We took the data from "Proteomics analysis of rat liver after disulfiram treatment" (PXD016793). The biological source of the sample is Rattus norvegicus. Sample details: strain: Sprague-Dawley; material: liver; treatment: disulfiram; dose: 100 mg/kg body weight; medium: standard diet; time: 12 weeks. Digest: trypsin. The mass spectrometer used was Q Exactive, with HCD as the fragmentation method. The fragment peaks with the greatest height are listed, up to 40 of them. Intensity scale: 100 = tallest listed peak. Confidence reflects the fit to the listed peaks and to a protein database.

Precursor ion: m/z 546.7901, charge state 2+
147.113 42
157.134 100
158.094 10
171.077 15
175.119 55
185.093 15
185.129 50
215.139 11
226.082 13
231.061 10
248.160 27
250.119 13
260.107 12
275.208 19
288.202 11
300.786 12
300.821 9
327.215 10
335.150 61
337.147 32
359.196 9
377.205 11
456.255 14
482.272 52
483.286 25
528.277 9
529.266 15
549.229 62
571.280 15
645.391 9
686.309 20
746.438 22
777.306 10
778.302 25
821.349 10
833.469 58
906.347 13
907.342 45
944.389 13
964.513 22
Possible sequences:
- GAMSTEQIKK: 0.99
Precursor mass error: +1.1 ppm
Backbone bonds with an ion: 6 of 9
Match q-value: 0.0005
Species: Rattus norvegicus
Neutral mass: 1091.566 Da
Ions assigned: y1 (147.113) | y2 (275.208) | y5 (645.391) | y6 (746.438) | y7 (833.469) | y8 (964.513) | b3 (260.107)
Likely interfering peptide: RVAEDDEDDDVETK (3+, m/z 545.90): y2 (248.160) | b3 (327.215) | y3 (377.205) | b4 (456.255) | b5 (571.280) | b6 (686.309) | y7 (821.349)